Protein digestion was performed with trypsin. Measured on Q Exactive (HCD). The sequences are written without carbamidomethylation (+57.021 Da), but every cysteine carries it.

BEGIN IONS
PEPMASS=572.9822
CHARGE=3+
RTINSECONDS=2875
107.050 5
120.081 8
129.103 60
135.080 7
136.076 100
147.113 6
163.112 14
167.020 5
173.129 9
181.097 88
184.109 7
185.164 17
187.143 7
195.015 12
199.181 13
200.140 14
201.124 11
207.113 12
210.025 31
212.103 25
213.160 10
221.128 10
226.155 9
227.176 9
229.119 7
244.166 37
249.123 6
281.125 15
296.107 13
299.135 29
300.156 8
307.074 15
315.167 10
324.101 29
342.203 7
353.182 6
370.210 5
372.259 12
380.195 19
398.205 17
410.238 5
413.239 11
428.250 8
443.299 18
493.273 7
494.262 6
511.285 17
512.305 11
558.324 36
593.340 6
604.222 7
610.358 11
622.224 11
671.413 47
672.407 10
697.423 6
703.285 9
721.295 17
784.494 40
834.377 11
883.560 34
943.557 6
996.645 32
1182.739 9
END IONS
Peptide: YCPNSVLVIIDAKPK (99%)
Theoretical neutral mass: 1715.9280 Da | Precursor mass error: -1.9 ppm | Explained intensity: 72% | Bonds covered: 12 of 14 | Order not fixed by the main ion series: Y1-C2, P3-N4
Peaks accounted for: y1-H2O 129.103 | imm Y 136.076 | y1 147.113 | int(PN-CO) 184.109 | int(VL-CO) 185.164 | int(II-CO) 199.181 | int(AK) 200.140 | int(ID-CO) 201.124 | int(PN) 212.103 | int(VL) 213.160 | y2-H2O 226.155 | int(II) 227.176 | int(ID) 229.119 | y2 244.166 | int(PNS-H2O) 281.125 | a2 296.107 | int(PNS) 299.135 | int(IDA) 300.156 | int(DAK) 315.167 | b2 324.101 | int(IID) 342.203 | y3 372.259 | int(PNSV) 398.205 | int(IIDA) 413.239 | int(IDAK) 428.250 | y4 443.299 | int(PNSVL) 511.285 | y5 558.324 | b5-H2O 604.222 | int(PNSVLV) 610.358 | b5 622.224 | y6 671.413 | y13²⁺ 697.423 | b6-H2O 703.285 | b6 721.295 | y7 784.494 | b7 834.377 | y8 883.560 | y9 996.645 | y11 1182.739